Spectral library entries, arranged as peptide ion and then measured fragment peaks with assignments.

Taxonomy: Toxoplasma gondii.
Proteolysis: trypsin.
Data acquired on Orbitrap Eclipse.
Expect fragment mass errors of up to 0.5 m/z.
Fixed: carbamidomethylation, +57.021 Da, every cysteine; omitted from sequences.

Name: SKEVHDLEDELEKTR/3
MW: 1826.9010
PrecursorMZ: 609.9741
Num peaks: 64
110.1 8 imm. H
129.2 32
169.2 6
175.1 8 y1
199.0 7 b2-NH3
201.1 11
215.2 11
216.2 8
224.2 7
240.2 9
254.0 8
268.1 8
323.6 6
331.2 7
379.3 9
428.7 8
441.3 6
464.3 8
469.4 8
479.8 8
481.0 8
496.9 7
514.0 7
527.3 19 b9^2
533.3 15 y4
534.7 7
545.2 8
569.4 11
571.4 8
577.6 100
578.3 23
579.3 9
581.7 6
582.9 12 b10-H2O^2
588.3 11
591.7 10 b10^2
593.4 7
598.0 10
600.6 43
604.4 15
646.4 10 y5
660.3 9
661.3 6
665.0 8
675.0 7
679.5 7
693.3 34 y11^2
701.4 14
712.1 7
767.9 7
771.7 6
775.5 8 y6
798.3 12
800.3 8
802.2 8
807.2 12 y13^2
848.4 14
876.2 7
879.4 7
888.4 7
890.5 11 y7
959.6 8
976.5 7
1019.5 7 y8
Certainty: 99%

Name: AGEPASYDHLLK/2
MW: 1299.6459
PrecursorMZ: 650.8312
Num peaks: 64
102.0 14
129.1 47 b2
130.1 17
136.1 7 imm. Y
141.2 9
147.1 17 y1
159.1 10
169.1 13
175.2 35
187.1 12
197.1 7
227.1 9
230.1 8 a3
234.1 9
258.1 11 b3
284.1 10
331.3 38
393.0 8
504.4 9
510.4 16 y4
513.4 10 b6
516.3 8
522.5 100 y9^2
534.2 9
544.0 7
568.6 7
577.7 23
578.4 8
586.3 11
587.2 9
594.5 7
597.4 9
598.4 7
607.3 73
612.4 11
614.3 7
615.3 30 y11^2
616.2 8
620.7 9
625.5 13 y5
629.1 10
632.6 11
633.4 25
642.2 91 p-H2O^2
642.9 8
671.5 7
757.5 7
784.5 10
788.6 10 y6
856.6 9
870.6 7
875.6 33 y7
876.5 19 y7 13C
897.7 10
946.6 17 y8
947.6 11 y8 13C
969.7 11
1028.7 9
1029.7 7
1041.6 7 b10
1043.7 34 y9
1044.7 18 y9 13C
1059.7 7
1127.7 9
Certainty: 99%

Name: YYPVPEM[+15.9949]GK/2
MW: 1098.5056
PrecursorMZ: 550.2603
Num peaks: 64
84.1 3
86.1 8
102.1 2
110.0 2
120.1 1
129.2 2 y1-H2O
130.2 1
136.1 60
137.0 4
147.1 2 y1
169.2 35
170.2 3
173.1 4
175.1 5
185.1 2
197.1 19
198.0 2
199.2 5
202.1 4
227.2 3
233.1 2
273.2 2
287.2 3
289.3 7 y5^2
299.2 53 a2
300.1 9
327.1 9 b2
344.3 2
351.2 7 y3
355.3 1
374.3 4
385.1 2
387.3 15 y7^2
393.0 10
393.8 2
424.2 2
449.2 2
468.8 4 y8^2
480.3 2 y4
494.3 1
495.3 2 a4
496.3 1
513.3 23
514.2 8
541.4 3 p-H2O^2
559.3 5 y5-H2O
560.3 2
577.4 100 y5
578.4 29 y5 13C
601.4 3
612.4 2
676.4 6 y6
677.5 2 y6 13C
687.4 5
688.5 5
709.5 14
710.5 5
773.5 34 y7
774.5 15 y7 13C
784.6 5
785.5 3
874.6 12
875.7 1
987.6 2
Certainty: 99%

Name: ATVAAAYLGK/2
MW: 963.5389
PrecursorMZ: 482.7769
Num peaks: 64
84.0 55
86.0 100 imm. L/I
101.9 17
110.1 29
120.1 26
127.0 31
129.1 58 y1-H2O
130.0 18
136.1 44 imm. Y
147.1 35 y1
155.1 18 b2-H2O
159.0 18
162.0 22
169.2 18
173.1 43 b2
175.1 36
183.2 18
185.1 21
187.1 26 y2-NH3
197.2 15
200.2 15
204.1 31 y2
226.1 27
230.2 20
233.2 32
249.1 22
254.2 27 b3-H2O
256.1 16
263.5 15
285.2 15
304.2 21
309.4 18
314.2 20
317.4 17
348.5 21
353.2 15
358.1 15
374.2 24
377.2 16
386.1 17
431.2 23
438.2 16
449.6 21
480.4 26 y4
489.1 16
490.4 16
519.5 17
544.1 15
551.3 15 y5
552.5 15
561.4 18
599.4 43
600.3 21
601.4 15
602.5 18
608.7 15
615.5 15
622.4 32 y6
623.3 17 y6 13C
635.4 41
652.1 21
693.5 81 y7
694.5 38 y7 13C
792.5 17 y8
Certainty: 99%